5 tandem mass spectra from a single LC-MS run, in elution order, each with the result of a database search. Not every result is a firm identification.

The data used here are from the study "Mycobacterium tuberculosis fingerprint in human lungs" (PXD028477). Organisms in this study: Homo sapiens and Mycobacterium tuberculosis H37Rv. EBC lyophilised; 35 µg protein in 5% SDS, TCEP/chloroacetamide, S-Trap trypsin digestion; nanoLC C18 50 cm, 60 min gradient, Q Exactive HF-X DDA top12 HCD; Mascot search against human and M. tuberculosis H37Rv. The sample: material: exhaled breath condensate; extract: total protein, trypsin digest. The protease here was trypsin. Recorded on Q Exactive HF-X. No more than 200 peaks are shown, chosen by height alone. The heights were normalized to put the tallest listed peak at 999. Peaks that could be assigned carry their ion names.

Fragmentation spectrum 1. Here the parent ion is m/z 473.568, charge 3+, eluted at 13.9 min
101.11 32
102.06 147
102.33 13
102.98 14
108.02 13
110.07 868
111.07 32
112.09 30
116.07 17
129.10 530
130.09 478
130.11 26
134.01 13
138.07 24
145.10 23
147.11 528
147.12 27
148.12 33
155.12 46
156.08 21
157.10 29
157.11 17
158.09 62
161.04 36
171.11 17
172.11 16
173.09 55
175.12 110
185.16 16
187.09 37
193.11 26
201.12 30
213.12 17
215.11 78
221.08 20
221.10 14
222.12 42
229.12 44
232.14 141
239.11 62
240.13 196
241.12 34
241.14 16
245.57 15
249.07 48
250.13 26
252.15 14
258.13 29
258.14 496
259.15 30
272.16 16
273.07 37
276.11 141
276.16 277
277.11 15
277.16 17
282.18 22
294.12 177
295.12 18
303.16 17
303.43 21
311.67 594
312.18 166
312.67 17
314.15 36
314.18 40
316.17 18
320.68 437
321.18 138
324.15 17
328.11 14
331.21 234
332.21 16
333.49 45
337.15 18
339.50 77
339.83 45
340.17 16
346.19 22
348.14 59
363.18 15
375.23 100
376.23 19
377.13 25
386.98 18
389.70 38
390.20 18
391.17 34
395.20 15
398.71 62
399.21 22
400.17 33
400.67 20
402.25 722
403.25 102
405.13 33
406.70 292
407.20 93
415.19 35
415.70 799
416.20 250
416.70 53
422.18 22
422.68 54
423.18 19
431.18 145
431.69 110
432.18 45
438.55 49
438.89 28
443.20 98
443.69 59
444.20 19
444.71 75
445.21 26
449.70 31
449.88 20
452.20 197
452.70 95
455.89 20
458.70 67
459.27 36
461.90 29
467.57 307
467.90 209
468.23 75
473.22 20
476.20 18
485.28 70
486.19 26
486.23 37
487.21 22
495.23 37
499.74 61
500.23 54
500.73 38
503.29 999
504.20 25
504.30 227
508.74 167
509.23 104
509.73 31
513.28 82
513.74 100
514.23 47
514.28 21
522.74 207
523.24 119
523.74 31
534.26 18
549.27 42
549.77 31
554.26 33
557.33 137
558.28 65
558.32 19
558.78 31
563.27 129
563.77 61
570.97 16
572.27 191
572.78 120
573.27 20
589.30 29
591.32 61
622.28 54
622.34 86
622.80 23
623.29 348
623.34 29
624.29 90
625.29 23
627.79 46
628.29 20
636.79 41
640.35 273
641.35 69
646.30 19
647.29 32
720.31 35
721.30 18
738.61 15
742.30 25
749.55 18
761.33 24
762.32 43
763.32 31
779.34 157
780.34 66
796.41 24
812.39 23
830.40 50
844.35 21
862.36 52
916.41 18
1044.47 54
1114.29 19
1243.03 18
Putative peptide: unidentified
Neutral mass: 1417.682 Da

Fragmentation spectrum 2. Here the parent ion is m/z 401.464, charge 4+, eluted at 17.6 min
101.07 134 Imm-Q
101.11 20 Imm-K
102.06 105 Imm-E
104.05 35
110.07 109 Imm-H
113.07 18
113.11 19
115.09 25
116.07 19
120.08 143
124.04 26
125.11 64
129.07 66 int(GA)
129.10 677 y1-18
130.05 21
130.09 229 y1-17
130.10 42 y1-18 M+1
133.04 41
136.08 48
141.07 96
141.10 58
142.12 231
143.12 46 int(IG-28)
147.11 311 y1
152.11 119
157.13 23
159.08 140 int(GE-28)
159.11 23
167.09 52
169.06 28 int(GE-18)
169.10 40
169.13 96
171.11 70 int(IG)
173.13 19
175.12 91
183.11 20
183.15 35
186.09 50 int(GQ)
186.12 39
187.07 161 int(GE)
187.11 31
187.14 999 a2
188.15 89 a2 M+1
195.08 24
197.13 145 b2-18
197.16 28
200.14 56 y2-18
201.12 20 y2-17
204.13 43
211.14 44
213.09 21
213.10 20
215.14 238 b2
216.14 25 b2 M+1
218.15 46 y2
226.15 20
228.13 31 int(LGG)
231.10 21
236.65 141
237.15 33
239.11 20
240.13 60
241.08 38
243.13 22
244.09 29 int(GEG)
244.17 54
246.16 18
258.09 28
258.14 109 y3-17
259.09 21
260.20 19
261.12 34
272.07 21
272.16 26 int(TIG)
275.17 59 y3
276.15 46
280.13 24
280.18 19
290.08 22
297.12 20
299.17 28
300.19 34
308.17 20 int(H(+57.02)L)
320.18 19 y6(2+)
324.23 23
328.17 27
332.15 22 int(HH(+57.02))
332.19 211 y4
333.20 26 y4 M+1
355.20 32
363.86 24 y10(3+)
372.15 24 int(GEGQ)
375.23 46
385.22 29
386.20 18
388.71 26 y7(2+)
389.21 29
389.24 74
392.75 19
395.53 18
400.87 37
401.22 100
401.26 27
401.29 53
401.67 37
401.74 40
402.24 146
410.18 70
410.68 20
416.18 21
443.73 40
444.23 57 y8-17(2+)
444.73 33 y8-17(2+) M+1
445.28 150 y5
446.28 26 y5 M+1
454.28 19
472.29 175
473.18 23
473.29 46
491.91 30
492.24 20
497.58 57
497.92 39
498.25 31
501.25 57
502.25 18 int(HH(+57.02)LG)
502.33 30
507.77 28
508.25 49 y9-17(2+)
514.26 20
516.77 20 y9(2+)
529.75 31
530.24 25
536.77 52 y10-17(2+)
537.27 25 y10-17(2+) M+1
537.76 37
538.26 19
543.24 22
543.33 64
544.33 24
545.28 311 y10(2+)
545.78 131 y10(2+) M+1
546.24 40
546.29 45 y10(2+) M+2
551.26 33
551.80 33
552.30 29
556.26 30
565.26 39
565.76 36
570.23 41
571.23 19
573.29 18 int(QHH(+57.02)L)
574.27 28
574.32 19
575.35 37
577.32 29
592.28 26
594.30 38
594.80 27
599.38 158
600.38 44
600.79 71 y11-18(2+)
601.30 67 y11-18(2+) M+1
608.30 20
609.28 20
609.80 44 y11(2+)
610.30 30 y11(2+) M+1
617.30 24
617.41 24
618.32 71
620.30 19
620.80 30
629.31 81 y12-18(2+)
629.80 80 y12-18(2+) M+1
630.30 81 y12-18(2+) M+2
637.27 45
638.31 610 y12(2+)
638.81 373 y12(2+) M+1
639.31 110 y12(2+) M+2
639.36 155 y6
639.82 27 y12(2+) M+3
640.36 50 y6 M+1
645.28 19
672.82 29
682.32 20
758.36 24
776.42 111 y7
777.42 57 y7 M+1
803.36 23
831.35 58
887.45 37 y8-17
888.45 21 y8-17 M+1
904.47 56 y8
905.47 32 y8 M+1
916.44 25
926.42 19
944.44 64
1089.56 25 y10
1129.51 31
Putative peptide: LTIGEGQQHH(+57.02)LGGAK, probability 85%
Monoisotopic mass: 1601.8274 Da; Source protein: Fibrinogen gamma chain (FGG, P02679); Protein positions: 418-432; Protein's organism: Homo sapiens; Neutral mass: 1601.827 Da; Stretches of unproven order: L1-T2

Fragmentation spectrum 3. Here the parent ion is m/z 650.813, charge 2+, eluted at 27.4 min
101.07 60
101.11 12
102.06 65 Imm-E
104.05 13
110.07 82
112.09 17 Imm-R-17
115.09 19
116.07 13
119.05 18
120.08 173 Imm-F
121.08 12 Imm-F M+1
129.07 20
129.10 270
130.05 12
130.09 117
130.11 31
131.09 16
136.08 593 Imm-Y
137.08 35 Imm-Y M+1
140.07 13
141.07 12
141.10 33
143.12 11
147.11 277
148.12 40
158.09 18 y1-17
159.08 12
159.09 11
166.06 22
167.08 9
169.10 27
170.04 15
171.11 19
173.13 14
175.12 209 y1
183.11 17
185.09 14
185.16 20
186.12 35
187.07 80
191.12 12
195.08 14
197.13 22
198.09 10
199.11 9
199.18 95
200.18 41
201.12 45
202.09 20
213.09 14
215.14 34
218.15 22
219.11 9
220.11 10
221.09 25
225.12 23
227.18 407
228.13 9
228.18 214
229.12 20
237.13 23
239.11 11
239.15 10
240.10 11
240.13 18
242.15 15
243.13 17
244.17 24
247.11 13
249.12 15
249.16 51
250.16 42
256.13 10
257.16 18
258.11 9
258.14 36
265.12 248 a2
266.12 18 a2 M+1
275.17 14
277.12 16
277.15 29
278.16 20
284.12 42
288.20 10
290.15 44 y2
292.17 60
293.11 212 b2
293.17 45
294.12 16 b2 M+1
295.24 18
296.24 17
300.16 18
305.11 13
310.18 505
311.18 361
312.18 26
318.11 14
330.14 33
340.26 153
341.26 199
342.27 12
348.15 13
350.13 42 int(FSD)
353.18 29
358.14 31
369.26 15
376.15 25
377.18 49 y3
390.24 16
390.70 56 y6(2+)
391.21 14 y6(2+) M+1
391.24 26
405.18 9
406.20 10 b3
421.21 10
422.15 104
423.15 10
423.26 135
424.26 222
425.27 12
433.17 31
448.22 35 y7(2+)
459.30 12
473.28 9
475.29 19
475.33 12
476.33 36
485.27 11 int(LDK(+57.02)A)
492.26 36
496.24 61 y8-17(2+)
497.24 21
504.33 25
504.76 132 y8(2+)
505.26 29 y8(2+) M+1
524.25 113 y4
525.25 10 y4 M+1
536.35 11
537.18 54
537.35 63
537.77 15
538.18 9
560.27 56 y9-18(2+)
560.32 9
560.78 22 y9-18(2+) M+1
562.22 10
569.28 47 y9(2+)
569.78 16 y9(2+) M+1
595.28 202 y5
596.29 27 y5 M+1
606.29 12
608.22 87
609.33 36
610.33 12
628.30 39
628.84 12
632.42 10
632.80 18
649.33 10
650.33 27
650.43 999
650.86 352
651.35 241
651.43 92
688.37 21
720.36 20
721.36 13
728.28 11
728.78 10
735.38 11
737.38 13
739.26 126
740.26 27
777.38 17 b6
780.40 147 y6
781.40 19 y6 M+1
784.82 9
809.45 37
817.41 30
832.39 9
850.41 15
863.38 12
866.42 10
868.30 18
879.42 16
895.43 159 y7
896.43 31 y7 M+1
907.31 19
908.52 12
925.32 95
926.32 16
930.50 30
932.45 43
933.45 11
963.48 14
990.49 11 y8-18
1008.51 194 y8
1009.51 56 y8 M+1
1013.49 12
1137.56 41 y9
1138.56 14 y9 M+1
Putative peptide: YELDK(+57.02)AFSDR, probability 75%
Neutral mass: 1299.611 Da

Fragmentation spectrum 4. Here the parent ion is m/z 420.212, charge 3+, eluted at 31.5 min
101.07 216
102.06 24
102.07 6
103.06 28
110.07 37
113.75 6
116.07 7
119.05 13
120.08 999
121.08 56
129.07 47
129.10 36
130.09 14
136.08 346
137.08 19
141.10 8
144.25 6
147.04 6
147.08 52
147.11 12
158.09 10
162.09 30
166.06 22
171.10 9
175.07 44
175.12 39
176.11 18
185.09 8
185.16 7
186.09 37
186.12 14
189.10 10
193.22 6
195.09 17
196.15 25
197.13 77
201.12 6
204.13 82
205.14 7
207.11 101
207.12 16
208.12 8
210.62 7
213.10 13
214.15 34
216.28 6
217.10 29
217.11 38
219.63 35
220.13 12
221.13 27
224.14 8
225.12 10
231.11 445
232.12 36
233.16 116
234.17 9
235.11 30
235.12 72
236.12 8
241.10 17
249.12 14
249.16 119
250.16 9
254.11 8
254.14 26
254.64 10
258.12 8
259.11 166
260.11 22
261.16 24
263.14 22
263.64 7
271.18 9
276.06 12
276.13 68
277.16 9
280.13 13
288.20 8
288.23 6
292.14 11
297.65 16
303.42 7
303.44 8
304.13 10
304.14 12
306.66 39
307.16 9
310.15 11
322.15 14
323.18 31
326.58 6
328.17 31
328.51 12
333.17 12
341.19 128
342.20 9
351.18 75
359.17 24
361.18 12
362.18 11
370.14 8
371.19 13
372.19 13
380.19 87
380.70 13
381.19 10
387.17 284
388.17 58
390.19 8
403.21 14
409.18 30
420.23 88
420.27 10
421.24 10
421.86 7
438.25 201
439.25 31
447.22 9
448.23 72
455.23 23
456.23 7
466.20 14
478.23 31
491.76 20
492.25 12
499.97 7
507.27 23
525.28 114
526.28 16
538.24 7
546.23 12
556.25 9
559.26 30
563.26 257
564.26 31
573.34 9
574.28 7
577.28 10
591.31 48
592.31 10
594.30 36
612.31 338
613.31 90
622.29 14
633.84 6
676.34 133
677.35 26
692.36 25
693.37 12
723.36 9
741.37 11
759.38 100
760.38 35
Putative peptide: no reliable match
Neutral mass: 1257.614 Da

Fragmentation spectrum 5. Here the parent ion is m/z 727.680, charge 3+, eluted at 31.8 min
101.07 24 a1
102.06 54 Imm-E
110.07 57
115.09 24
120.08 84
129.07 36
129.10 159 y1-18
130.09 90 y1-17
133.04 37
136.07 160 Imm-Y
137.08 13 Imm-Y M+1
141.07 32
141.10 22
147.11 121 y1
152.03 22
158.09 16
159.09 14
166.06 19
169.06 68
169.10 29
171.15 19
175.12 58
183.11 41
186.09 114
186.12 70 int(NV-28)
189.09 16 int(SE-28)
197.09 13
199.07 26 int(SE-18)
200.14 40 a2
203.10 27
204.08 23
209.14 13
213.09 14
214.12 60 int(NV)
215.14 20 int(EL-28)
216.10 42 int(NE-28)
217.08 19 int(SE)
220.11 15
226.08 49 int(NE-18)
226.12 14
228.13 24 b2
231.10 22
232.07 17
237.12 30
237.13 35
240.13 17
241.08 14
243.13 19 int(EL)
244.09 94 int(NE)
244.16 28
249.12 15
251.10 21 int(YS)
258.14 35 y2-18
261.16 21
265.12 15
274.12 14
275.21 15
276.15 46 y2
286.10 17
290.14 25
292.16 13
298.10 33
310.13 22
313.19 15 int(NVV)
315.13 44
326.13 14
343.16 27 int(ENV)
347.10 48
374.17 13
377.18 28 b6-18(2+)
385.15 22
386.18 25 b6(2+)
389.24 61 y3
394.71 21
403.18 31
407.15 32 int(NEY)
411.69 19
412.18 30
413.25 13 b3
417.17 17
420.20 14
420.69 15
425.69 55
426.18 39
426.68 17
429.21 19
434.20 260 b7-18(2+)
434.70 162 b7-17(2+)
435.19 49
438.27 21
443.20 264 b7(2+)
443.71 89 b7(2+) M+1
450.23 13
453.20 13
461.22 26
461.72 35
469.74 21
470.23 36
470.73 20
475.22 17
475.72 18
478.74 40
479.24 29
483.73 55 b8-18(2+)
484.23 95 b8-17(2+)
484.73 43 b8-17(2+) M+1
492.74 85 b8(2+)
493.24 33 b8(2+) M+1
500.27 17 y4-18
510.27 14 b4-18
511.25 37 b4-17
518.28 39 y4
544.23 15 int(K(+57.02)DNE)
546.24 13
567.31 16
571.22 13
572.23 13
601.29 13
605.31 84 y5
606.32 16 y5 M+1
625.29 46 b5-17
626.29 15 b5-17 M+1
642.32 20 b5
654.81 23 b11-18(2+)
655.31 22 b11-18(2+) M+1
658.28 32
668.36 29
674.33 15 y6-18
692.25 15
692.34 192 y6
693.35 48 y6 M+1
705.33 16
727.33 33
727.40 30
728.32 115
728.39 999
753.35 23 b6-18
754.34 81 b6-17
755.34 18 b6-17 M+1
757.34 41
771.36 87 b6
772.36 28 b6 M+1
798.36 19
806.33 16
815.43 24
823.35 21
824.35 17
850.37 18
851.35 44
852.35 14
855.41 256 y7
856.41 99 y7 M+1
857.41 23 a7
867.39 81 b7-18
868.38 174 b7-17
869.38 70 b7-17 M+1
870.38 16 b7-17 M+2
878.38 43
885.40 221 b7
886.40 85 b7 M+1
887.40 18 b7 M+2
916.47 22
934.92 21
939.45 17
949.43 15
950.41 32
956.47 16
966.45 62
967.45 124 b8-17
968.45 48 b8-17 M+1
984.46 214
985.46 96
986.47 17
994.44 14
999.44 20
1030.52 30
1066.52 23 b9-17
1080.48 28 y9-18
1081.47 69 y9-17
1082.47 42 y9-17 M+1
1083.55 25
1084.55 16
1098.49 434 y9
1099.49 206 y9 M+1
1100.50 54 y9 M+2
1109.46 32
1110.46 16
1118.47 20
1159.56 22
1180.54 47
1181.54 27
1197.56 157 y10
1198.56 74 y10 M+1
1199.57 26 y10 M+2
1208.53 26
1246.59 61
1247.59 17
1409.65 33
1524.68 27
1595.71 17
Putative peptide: QVK(+57.02)DNENVVNEYSSELEK, probability 60%; else (+57.02)-QVKDNENVVNEYSSELEK, probability 5%
Localization is not certain.
Neutral mass: 2180.018 Da